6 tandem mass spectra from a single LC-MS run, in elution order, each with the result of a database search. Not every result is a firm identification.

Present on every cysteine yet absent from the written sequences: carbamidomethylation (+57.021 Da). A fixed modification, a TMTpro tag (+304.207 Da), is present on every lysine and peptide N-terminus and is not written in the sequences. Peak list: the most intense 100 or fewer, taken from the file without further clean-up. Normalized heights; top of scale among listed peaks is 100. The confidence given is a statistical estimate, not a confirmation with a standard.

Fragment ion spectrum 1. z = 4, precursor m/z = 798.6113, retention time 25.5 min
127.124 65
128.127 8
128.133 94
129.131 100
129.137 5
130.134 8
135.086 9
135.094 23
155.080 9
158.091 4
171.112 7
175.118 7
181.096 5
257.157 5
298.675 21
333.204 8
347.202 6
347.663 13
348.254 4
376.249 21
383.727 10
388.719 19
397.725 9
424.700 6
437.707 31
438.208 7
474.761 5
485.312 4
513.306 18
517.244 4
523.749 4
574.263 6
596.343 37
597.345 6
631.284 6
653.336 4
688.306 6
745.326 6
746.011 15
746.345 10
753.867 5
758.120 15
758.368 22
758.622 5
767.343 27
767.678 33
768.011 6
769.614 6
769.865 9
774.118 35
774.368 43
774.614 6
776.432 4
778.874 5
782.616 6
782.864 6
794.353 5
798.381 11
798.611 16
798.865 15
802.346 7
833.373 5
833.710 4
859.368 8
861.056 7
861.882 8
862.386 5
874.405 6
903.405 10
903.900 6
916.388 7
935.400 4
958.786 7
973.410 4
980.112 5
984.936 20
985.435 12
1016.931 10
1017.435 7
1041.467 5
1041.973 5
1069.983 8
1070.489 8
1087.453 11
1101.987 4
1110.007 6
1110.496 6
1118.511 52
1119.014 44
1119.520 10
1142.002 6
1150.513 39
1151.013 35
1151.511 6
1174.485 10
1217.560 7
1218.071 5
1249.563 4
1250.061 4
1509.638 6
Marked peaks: 127.124 reporter ion; 128.127 reporter ion; 128.133 reporter ion; 129.131 reporter ion; 129.137 reporter ion; 130.134 reporter ion; 155.080 internal PG; 158.091 y1-NH3; 171.112 internal GI; 175.118 y1; 257.157 b2^2; 298.675 b3-H3PO4^2; 347.202 b4-H3PO4^2; 347.663 b3^2; 348.254 a1; 376.249 b1; 397.725 b5-H3PO4^2; 437.707 b5-H2O^2; 438.208 b5-H2O^2 isotope; 474.761 b7-H3PO4^2; 485.312 a2; 513.306 b2; 517.244 y7; 523.749 b7^2; 574.263 y8; 596.343 b3-H3PO4; 597.345 b3-H3PO4 isotope; 631.284 y9; 688.306 y10; 745.326 y11; 767.343 y28^3; 767.678 y28^3 isotope; 768.011 y28^3 2nd isotope; 774.118 parent-H3PO4^4; 774.368 parent-H3PO4^4 isotope; 774.614 parent-H3PO4^4 2nd isotope; 782.616 parent-CH4SO^4; 782.864 parent-CH4SO^4 isotope; 794.353 parent-NH3^4; 798.611 parent^4; 798.865 parent^4 isotope; 802.346 y12; 833.373 y22^2; 859.368 y13; 861.882 y23^2; 862.386 y23^2 isotope; 874.405 b5-H2O; 903.405 y24-CH4SO^2; 903.900 y24-CH4SO^2 isotope; 916.388 y14; 935.400 y24^2; 973.410 y15; 984.936 y25-CH4SO^2; 985.435 y25-CH4SO^2 isotope; 1016.931 y25^2; 1017.435 y25^2 isotope; 1069.983 y27-CH4SO^2; 1070.489 y27-CH4SO^2 isotope; 1087.453 y17; 1101.987 y27^2; 1110.007 b18^2; 1118.511 y28-CH4SO^2; 1119.014 y28-CH4SO^2 isotope; 1119.520 y28-CH4SO^2 2nd isotope; 1142.002 y28-NH3^2; 1150.513 y28^2; 1151.013 y28^2 isotope; 1151.511 y28^2 2nd isotope; 1174.485 y18; 1217.560 y30-CH4SO^2; 1218.071 y30-CH4SO^2 isotope; 1249.563 y30^2; 1250.061 y30^2 isotope; 1509.638 y21
Shortlist:
1. AHT[+79.9663]PTPGIYM[+15.9949]GRPTHSGGGGGGGGGGGGGGGGR: 99%

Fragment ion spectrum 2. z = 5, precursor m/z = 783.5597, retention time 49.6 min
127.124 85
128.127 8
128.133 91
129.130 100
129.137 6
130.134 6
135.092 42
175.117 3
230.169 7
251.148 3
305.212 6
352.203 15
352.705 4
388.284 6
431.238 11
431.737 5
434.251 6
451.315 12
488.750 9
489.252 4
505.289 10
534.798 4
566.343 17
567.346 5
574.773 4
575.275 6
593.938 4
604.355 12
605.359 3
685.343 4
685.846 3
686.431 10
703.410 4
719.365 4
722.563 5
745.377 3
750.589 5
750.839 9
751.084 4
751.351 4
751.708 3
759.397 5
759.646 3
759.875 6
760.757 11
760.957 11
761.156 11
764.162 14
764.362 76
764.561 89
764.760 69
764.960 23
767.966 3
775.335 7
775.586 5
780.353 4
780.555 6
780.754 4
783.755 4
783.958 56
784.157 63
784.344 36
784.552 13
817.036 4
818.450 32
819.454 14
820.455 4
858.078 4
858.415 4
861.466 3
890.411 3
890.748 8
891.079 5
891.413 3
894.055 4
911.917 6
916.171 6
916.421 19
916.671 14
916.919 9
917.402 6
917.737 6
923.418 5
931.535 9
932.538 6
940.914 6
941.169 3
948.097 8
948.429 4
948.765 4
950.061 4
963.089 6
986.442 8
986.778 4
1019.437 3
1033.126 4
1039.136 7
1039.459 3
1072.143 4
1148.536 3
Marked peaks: 127.124 reporter ion; 128.127 reporter ion; 128.133 reporter ion; 129.130 reporter ion; 129.137 reporter ion; 130.134 reporter ion; 305.212 tag ion; 352.203 y3^2; 352.705 y3^2 isotope; 431.238 y5^2; 431.737 y5^2 isotope; 434.251 b1; 451.315 y1; 488.750 y6^2; 489.252 y6^2 isotope; 505.289 b2; 534.798 b7^2; 566.343 y2; 567.346 y2 isotope; 574.773 y8^2; 604.355 b3; 605.359 b3 isotope; 685.343 b10^2; 685.846 b10^2 isotope; 818.450 b5; 819.454 b5 isotope; 820.455 b5 2nd isotope; 861.466 y5; 931.535 b6; 932.538 b6 isotope; 1148.536 y8
Shortlist:
1. EAVVDLHADDS[+79.9663]RISEDETERNGDDGTHDK: 45%
2. EAVVDLHADDSRIS[+79.9663]EDETERNGDDGTHDK: 45%
Same sequence; the site is what is uncertain.

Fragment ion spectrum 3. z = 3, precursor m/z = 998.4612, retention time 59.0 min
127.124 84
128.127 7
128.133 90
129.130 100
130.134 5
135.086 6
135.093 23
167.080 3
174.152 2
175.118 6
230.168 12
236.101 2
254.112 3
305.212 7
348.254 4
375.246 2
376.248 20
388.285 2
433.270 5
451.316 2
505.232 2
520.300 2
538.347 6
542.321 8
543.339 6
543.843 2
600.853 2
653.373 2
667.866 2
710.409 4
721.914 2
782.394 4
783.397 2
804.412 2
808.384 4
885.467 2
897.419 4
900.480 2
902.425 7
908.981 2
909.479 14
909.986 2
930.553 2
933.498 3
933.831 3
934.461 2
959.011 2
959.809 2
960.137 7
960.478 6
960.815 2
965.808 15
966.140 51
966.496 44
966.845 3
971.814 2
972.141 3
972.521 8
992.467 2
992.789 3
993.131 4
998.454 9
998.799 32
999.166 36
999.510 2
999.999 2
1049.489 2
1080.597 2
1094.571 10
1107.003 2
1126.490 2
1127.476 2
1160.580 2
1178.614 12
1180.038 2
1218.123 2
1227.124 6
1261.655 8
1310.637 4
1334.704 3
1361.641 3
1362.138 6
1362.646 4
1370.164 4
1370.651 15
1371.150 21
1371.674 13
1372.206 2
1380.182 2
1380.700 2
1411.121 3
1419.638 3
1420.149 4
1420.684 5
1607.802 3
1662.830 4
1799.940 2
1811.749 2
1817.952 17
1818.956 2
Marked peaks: 127.124 reporter ion; 128.127 reporter ion; 128.133 reporter ion; 129.130 reporter ion; 130.134 reporter ion; 305.212 tag ion; 433.270 b1; 451.316 y1; 520.300 b2; 538.347 y2; 543.339 y4^2; 543.843 y4^2 isotope; 600.853 y5^2; 653.373 y3; 721.914 y7^2; 782.394 b4; 783.397 b4 isotope; 885.467 y10-H3PO4^2; 897.419 b5; 934.461 y10^2; 965.808 parent-H3PO4^3; 992.467 parent-H2O^3; 992.789 parent-NH3^3; 993.131 parent-NH3^3 isotope; 1126.490 b7
Shortlist:
1. QSFDDNDS[+79.9663]EELEDKDSK: 90%

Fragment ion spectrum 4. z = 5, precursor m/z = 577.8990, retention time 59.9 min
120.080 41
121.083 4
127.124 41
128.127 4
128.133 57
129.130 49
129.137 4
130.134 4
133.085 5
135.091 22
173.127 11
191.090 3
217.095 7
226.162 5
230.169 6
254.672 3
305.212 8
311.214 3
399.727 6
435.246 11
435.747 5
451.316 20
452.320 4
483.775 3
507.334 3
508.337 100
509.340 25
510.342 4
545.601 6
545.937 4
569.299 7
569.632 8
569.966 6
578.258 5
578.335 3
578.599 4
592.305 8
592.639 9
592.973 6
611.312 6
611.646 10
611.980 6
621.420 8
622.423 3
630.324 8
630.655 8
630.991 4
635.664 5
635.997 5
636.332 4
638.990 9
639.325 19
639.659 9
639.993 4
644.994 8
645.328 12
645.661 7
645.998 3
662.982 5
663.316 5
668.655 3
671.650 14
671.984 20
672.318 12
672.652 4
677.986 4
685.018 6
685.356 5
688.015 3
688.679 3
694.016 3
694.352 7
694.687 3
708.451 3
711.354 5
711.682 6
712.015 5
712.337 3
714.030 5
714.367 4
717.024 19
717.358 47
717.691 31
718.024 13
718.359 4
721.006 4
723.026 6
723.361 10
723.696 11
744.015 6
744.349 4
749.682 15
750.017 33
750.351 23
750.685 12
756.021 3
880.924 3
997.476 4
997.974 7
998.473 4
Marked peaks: 120.080 immonium F; 121.083 immonium F isotope; 127.124 reporter ion; 128.127 reporter ion; 128.133 reporter ion; 129.130 reporter ion; 129.137 reporter ion; 130.134 reporter ion; 226.162 y1^2; 254.672 y2^2; 305.212 tag ion; 311.214 y3^2; 399.727 b4^2; 435.246 b5^2; 435.747 b5^2 isotope; 451.316 y1; 452.320 y1 isotope; 483.775 b6^2; 508.337 y2; 509.340 y2 isotope; 510.342 y2 2nd isotope; 569.299 b12^3; 569.632 b12^3 isotope; 569.966 b12^3 2nd isotope; 621.420 y3; 622.423 y3 isotope; 708.451 y4
Shortlist:
1. HRAEAPPLEREDS[+79.9663]GTFSLGK: 70%
2. HRAEAPPLEREDSGT[+79.9663]FSLGK: 25%
Same sequence; the site is what is uncertain.

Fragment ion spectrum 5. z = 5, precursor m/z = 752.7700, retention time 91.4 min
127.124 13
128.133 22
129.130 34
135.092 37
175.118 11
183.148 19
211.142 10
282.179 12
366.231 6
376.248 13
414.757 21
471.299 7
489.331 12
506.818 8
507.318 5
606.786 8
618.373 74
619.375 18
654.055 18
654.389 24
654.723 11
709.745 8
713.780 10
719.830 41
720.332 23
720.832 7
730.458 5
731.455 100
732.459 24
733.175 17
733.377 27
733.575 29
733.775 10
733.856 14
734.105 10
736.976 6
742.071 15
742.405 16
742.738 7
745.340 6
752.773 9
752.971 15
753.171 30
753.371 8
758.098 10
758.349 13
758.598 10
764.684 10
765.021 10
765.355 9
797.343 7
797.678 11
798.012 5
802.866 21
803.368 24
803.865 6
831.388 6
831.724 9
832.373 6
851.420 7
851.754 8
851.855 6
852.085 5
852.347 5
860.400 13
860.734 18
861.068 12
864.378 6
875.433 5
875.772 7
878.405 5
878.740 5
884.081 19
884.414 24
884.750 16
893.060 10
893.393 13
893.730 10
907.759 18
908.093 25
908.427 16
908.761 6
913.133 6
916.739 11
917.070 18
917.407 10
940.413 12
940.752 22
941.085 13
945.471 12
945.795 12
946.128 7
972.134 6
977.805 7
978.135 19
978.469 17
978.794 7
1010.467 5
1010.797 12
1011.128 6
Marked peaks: 127.124 reporter ion; 128.133 reporter ion; 129.130 reporter ion; 175.118 y1; 183.148 internal LP-CO; 211.142 internal LP; 282.179 internal PLA; 376.248 b1; 489.331 b2; 606.786 y11^2; 618.373 b3; 619.375 b3 isotope; 719.830 y13^2; 720.332 y13^2 isotope; 720.832 y13^2 2nd isotope; 731.455 b4; 732.459 b4 isotope; 733.175 parent-H3PO4^5; 733.377 parent-H3PO4^5 isotope; 733.575 parent-H3PO4^5 2nd isotope; 733.775 parent-H3PO4^5 3rd isotope; 745.340 y7; 752.773 parent^5; 752.971 parent^5 isotope; 753.171 parent^5 2nd isotope; 753.371 parent^5 3rd isotope; 797.343 y20^3; 797.678 y20^3 isotope; 798.012 y20^3 2nd isotope; 802.866 y15-H3PO4^2; 803.368 y15-H3PO4^2 isotope; 803.865 y15-H3PO4^2 2nd isotope; 832.373 y8; 851.855 y15^2; 893.060 y23^3; 893.393 y23^3 isotope; 893.730 y23^3 2nd isotope; 916.739 y24^3; 917.070 y24^3 isotope; 917.407 y24^3 2nd isotope; 940.413 y25^3; 940.752 y25^3 isotope; 941.085 y25^3 2nd isotope; 1010.467 y27^3; 1010.797 y27^3 isotope; 1011.128 y27^3 2nd isotope
Shortlist:
1. ALELPLAASSIPRPRT[+79.9663]PS[+79.9663]PESHRSPAEGSER: 50%
2. ALELPLAAS[+79.9663]SIPRPRTPS[+79.9663]PESHRSPAEGSER: 25%
3. ALELPLAASS[+79.9663]IPRPRTPS[+79.9663]PESHRSPAEGSER: 20%
Same sequence; the site is what is uncertain.

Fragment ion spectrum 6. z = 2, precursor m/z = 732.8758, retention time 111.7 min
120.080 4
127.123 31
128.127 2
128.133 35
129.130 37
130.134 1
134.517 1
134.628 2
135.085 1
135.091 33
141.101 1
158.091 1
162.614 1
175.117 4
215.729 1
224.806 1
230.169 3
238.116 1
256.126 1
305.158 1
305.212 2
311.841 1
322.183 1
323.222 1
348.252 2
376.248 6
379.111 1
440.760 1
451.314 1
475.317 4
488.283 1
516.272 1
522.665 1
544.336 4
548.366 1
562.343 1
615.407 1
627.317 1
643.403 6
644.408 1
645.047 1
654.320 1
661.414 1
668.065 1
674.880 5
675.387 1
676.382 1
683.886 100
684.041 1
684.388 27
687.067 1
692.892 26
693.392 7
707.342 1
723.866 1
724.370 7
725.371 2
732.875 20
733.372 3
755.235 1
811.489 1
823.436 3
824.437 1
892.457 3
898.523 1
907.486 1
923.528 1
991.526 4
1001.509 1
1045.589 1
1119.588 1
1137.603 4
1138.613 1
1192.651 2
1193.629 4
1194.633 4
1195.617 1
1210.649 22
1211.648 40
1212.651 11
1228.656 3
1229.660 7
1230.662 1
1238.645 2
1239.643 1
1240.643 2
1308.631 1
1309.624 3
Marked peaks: 120.080 immonium F; 127.123 reporter ion; 128.127 reporter ion; 128.133 reporter ion; 129.130 reporter ion; 130.134 reporter ion; 158.091 y1-NH3; 175.117 y1; 238.116 internal PAS-H2O; 256.126 internal PAS; 305.158 y2-NH3; 305.212 tag ion; 322.183 y2; 348.252 a1; 376.248 b1; 475.317 b2; 544.336 b3-H3PO4; 627.317 y5; 643.403 b4-H3PO4; 644.408 b4-H3PO4 isotope; 683.886 parent-H3PO4^2; 684.388 parent-H3PO4^2 isotope; 707.342 y6-NH3; 723.866 parent-H2O^2; 724.370 y6; 725.371 y6 isotope; 732.875 parent^2; 733.372 parent^2 isotope; 811.489 b6-H3PO4; 823.436 y7; 824.437 y7 isotope; 892.457 y8-H3PO4; 898.523 b7-H3PO4; 991.526 y9-H3PO4; 1045.589 b8-H3PO4; 1192.651 b9-H3PO4
Shortlist:
1. AVS[+79.9663]VPASFFR: 99%

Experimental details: The study's record names Homo sapiens and Bos taurus. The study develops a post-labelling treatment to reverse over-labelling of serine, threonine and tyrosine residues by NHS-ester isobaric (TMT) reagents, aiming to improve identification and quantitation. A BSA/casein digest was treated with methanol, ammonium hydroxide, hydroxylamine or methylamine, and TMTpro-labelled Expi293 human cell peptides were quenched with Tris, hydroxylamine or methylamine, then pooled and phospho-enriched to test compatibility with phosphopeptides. Recorded for this sample: strain: Expi293; material: cell line tryptic peptides; treatment: pooled quench conditions; extract: phosphopeptide enriched (Zr IMAC); pooled channels: Tris, hydroxylamine, methylamine quench. Digested with trypsin. Mass spectrometer: Orbitrap Ascend. Fragmentation method: HCD.